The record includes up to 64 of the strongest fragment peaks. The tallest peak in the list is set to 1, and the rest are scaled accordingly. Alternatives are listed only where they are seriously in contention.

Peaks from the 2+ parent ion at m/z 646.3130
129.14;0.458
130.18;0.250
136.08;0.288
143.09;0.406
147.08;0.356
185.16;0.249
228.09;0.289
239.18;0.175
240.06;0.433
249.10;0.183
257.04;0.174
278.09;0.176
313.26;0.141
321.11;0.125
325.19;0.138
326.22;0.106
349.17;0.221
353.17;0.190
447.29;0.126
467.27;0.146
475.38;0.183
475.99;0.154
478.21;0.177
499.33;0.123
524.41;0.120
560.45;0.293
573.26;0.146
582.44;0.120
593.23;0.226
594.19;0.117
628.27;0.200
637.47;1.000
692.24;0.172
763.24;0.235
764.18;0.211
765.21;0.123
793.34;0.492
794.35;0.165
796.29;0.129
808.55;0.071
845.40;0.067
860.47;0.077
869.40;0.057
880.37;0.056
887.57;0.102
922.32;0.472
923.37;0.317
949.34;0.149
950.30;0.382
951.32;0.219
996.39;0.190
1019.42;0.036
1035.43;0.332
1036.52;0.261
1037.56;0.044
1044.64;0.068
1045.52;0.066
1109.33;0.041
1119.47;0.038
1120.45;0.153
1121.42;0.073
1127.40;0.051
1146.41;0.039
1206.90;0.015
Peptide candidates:
1) QQIETVDEAMK (confident)
Mods: none; Explained intensity: 53%; Bonds covered: 10 of 10; Order taken from the database: none
Fragment annotation: 129.14 is y1-H2O+; 147.08 is y1+; 239.18 is b2-H2O+; 240.06 is b2-NH3+; 257.04 is b2+; 278.09 is y2+; 349.17 is y3+; 353.17 is b3-NH3+; 478.21 is y4+; 499.33 is b4+; 582.44 is y10++; 593.23 is y5+; 594.19 is y5+ iso1; 637.47 is precursor-H2O++; 692.24 is y6+; 793.34 is y7+; 794.35 is y7+ iso1; 796.29 is b7-H2O+; 922.32 is y8+; 923.37 is y8+ iso1; 996.39 is b9-H2O+; 1035.43 is y9+; 1036.52 is y9+ iso1; 1127.40 is b10-H2O+; 1146.41 is y10-NH3+

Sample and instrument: The sample material stems from Xenopus laevis. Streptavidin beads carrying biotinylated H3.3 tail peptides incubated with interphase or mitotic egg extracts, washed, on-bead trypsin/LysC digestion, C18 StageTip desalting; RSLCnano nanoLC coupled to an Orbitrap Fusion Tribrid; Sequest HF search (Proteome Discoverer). Experimental condition: material: egg extract; extract: biotinylated H3.3 N-terminal tail peptide pull-down, streptavidin beads. Proteins were digested with trypsin. Tandem mass spectra were obtained by HCD. Fragment masses are of low resolution, good to about 0.5 m/z.